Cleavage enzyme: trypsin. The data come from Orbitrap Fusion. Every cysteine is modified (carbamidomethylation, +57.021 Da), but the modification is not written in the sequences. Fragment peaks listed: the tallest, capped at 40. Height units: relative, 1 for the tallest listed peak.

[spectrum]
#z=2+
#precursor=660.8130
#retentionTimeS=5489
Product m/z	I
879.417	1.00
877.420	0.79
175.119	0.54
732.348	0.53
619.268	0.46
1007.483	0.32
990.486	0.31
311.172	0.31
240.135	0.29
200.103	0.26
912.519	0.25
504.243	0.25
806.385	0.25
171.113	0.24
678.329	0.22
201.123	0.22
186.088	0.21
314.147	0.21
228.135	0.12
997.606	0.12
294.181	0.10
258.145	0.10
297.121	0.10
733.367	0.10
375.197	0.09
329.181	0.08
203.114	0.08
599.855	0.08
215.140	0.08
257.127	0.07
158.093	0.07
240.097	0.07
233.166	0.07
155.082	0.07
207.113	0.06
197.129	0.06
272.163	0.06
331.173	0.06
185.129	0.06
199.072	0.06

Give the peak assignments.
175.12 y1 +R
375.20 y3 +AE
504.24 y4 +E
619.27 y5 +D
732.35 y6 +I
879.42 y7 +F
1007.48 y8 +Q
186.09 b3 +GGA
314.15 b4 +Q
297.12 b4-NH3
158.09 a3
200.10 internal AQ
257.13 internal QQ

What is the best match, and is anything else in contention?
GGAQQFIDEAER [0.99]

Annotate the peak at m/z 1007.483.
m/z 1007.483 = y8; the last 8 residues (QFIDEAER), charge 1+.

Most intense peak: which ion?
The identity of the m/z 879.417 peak is y7: the last 7 residues (FIDEAER), charge 1+.

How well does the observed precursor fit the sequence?
m/z calculated: 660.8126. Resulting error: +0.6 ppm.

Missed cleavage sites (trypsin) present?
None were missed.